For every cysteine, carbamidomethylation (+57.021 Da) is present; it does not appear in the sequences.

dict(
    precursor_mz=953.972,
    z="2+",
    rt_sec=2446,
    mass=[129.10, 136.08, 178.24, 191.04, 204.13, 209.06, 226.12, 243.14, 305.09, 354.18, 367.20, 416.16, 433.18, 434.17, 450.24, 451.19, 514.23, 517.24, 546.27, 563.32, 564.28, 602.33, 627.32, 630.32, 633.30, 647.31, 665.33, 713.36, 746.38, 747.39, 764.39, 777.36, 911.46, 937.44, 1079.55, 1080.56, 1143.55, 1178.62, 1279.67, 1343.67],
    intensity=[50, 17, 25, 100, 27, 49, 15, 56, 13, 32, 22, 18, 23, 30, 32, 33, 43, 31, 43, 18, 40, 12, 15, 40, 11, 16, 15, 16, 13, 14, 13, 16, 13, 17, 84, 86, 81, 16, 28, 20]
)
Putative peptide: EGNKITVPAGQYIM[Oxidation]YGK with a sodium ion in place of a proton (+21.982 Da); the site is not settled
Match confidence: probable
Other possibilities: none in contention
Precursor neutral mass: 1905.929 Da
Annotation: 129.10 is y1-18 | 136.08 is imm(Y) | 191.04 is b2-18 | 204.13 is y2 | 209.06 is b2 | 226.12 is int PAG | 243.14 is int NK | 305.09 is b3-18 | 354.18 is int PAGQ | 367.20 is y3 | 433.18 is b4-18 | 434.17 is b4-17 | 450.24 is y4-64 | 451.19 is b4 | 514.23 is y4 | 517.24 is int PAGQY | 546.27 is b5-18 | 563.32 is y5-64 | 564.28 is b5 | 627.32 is y5 | 630.32 is int PAGQYI | 647.31 is b6-18 | 665.33 is b6 | 746.38 is b7-18 | 764.39 is b7 | 911.46 is y8-64 | 1079.55 is y10-64 | 1080.56 is y10-64 13C | 1143.55 is y10 | 1178.62 is y11-64 | 1279.67 is y12-64 | 1343.67 is y12

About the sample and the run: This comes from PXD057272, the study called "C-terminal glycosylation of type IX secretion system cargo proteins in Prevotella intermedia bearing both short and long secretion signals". Sample: Prevotella intermedia ATCC 25611 = DSM 20706. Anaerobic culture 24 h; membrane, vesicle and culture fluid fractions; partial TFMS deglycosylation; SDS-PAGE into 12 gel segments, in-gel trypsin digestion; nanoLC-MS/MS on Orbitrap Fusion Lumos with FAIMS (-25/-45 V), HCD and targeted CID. Experimental condition: strain: ATCC 25611; medium: brain-heart infusion and tryptic soy broth with hemin, vitamin K and cysteine; time: 24 h growth. The peptides result from digestion with trypsin. The data come from Orbitrap Fusion Lumos.